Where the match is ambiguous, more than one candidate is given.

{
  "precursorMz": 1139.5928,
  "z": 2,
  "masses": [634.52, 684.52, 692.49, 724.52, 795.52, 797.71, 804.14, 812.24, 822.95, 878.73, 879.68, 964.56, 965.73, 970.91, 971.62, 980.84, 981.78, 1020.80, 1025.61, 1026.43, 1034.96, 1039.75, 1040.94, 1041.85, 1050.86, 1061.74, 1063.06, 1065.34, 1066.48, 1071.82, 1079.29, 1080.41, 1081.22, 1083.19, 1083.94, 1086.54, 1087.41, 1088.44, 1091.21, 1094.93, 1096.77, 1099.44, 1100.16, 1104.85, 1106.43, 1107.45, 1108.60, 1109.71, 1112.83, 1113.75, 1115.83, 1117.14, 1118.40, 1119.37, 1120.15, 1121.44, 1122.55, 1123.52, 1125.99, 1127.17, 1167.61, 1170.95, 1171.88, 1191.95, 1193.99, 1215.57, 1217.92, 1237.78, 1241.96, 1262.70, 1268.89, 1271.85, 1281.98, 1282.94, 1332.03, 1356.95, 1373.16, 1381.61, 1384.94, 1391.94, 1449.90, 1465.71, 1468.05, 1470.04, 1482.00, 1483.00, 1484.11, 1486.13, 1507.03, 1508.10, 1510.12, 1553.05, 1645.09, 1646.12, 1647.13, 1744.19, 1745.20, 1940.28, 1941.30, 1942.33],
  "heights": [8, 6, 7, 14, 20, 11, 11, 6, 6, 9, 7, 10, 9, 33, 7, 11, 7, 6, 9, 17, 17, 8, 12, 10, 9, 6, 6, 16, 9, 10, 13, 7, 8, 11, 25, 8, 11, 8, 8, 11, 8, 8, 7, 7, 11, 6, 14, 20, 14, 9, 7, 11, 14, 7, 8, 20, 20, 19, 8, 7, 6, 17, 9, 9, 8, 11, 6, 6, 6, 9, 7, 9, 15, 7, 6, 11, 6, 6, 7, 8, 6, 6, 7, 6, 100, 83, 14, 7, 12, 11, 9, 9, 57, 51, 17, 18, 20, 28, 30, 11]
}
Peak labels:
* 797.71 = b7
* 878.73 = y8
* 970.91 = y17²⁺
* 1034.96 = y18²⁺
* 1170.95 = y10
* 1171.88 = y10 iso1
* 1237.78 = b11
* 1268.89 = y11-NH3
* 1384.94 = y12
* 1482.00 = y13
* 1483.00 = y13 iso1
* 1645.09 = y14
* 1646.12 = y14 iso1
* 1744.19 = y15
* 1745.20 = y15 iso1
* 1940.28 = y17
* 1941.30 = y17 iso1
Best match: IPQPVVYPVDEYGALIYEGR - high, 98%
Modified residues: none | Chemical formula: C107H160N24O31 | Precursor error: +1.3 ppm | Intensity explained: 38% | Taxon: Selaginella moellendorffii | Stretches of unproven order: I1-P2, P4-V5, V9-D10, G13-R20

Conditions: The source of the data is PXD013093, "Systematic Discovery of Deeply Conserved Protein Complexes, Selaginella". The sample was taken from Selaginella moellendorffii. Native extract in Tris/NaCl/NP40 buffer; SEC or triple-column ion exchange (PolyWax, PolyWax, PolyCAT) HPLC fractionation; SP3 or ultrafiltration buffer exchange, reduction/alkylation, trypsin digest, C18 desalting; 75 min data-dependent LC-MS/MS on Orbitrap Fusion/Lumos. The sample: run type: fraction series; material: green tissue; extract: native protein extract, size exclusion chromatography; fraction: SEC fraction 05. Enzyme used for proteolysis: trypsin. Measured on Orbitrap Fusion Lumos. Low-resolution MS/MS; allow 0.5 m/z on fragment masses.